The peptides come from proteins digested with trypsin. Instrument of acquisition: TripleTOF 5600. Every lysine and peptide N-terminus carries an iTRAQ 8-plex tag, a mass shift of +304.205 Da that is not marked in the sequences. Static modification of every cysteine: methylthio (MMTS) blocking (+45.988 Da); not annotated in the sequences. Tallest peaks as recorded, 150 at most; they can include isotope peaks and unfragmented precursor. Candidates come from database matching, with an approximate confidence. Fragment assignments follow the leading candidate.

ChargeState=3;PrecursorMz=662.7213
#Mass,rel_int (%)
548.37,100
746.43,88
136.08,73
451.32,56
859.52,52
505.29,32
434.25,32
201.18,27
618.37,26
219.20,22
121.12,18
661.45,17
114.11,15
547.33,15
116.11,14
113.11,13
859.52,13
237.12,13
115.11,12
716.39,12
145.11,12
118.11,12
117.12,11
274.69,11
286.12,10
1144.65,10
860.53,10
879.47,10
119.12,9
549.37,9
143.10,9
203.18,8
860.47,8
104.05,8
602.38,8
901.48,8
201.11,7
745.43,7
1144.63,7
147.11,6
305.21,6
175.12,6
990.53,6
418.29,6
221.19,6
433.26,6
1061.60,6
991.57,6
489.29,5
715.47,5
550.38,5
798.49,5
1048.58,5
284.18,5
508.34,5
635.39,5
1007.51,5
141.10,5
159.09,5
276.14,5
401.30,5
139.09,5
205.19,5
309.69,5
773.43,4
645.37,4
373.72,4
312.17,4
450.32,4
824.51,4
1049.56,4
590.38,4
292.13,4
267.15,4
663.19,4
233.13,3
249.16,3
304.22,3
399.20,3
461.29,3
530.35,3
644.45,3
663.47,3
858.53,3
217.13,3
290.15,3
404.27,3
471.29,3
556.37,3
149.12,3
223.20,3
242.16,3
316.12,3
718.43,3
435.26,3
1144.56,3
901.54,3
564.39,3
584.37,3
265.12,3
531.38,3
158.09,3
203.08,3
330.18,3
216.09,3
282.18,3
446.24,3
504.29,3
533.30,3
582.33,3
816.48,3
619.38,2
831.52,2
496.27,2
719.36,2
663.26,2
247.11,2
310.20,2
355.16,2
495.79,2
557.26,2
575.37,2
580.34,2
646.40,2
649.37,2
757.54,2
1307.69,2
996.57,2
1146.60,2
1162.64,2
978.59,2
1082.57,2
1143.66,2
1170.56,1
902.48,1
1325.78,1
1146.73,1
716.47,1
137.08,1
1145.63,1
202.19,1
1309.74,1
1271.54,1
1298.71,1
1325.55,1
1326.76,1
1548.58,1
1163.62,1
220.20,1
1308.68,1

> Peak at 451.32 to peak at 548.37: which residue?
Gap of 97.05 observed, consistent with residue mass 97.05 for proline (P).

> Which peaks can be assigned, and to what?
y1 at 451.32, y2 at 548.37, y2++ at 274.69, y4 at 824.51, b1 at 434.25, b2 at 505.29, b3 at 618.37, b4 at 746.43, b5 at 859.52, b7 at 1061.60, b8 at 1162.64, y6-H2O at 978.59, b8-H2O at 1144.63, b9-H2O at 1307.69, b9-NH3 at 1308.68, a3 at 590.38, a5 at 831.52, internal MA at 203.08, Imm-M at 104.05, Imm-Y at 136.08, intact tag at 305.21, reporter ion at 113.11, reporter ion at 114.11, reporter ion at 115.11, reporter ion at 116.11, reporter ion at 117.12, reporter ion at 118.11, reporter ion at 119.12, reporter ion at 121.12, Imm-Y M+1 at 137.08, b1 M+1 at 435.26, y2 M+1 at 549.37, b5 M+1 at 860.53, b8-H2O M+1 at 1145.63

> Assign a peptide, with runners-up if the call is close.
EALQLMATYLPK (99%)

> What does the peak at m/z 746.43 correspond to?
Ion b4 is the peak at m/z 746.43: the first 4 residues (EALQ), charge 1+.